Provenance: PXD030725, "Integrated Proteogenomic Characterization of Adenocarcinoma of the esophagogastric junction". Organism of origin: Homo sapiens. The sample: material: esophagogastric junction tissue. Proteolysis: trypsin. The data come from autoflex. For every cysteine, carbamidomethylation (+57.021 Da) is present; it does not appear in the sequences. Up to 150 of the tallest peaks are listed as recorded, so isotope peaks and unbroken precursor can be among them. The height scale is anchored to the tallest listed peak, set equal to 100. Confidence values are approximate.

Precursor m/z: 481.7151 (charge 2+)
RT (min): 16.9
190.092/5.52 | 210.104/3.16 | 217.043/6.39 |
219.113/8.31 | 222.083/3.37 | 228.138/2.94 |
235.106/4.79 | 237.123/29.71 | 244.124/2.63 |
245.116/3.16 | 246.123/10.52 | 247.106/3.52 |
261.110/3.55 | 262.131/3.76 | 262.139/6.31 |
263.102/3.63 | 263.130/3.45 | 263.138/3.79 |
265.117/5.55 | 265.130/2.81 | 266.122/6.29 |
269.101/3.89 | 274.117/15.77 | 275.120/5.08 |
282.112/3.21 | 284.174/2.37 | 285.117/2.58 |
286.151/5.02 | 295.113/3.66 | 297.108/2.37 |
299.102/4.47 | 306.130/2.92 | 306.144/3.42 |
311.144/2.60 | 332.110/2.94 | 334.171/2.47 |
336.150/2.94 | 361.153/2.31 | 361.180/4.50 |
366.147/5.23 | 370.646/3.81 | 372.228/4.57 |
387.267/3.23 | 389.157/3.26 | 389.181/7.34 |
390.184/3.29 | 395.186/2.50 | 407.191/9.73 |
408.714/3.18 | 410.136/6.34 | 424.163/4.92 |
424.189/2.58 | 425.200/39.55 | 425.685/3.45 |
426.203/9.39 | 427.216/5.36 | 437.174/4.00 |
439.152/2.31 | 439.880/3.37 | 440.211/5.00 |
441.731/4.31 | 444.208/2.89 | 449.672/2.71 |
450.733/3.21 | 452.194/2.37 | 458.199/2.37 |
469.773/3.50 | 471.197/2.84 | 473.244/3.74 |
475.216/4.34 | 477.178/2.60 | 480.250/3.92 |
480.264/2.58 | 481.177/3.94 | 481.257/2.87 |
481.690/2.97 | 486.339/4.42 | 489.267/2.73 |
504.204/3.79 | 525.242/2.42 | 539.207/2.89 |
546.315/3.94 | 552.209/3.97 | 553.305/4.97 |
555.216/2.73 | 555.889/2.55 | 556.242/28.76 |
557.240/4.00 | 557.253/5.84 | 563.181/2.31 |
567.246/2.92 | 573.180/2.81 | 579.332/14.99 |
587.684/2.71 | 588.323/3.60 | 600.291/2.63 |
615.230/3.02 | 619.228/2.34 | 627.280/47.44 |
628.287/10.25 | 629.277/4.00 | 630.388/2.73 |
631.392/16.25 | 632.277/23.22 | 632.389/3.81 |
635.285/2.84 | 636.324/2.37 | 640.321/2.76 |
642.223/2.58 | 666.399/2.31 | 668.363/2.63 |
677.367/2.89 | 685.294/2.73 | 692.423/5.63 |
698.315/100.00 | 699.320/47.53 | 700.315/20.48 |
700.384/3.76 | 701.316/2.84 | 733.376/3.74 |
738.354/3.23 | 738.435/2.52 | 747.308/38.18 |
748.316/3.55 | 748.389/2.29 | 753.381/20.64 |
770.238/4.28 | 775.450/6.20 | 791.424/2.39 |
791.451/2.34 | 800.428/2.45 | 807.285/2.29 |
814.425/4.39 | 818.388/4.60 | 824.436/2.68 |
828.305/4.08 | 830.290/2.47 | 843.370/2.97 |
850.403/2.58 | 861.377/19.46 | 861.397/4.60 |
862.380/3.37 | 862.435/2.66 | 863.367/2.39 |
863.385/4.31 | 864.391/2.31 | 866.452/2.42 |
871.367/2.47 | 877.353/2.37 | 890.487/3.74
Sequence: TYAAMYDK
Chance of being right: 99%
Mods: none
Calculated mass: 961.4215 Da
Precursor error: -6.1 ppm
Share of listed intensity explained: 41%
Bond coverage: 6 of 7
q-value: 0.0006
Taxon: Homo sapiens
Observed mass: 961.416 Da
Order taken from the database: D7-K8
Labelled peaks: y6 (698.315) | y6 iso1 (699.320) | y5 (627.280) | y3 (425.200) | a2 (237.123) | y4 (556.242) | y7 (861.377) | y5 iso1 (628.287) | b4 (407.191) | y3 iso1 (426.203) | b4-18 (389.181) | int MYD (410.136) | y2 (262.139) | b2 (265.117) | int AMY (366.147) | int YA (235.106) | y4 iso1 (557.240) | b2-18 (247.106) | int YAA (306.144) | y7 iso1 (862.380) | b4-18 iso1 (390.184) | y7-18 (843.370)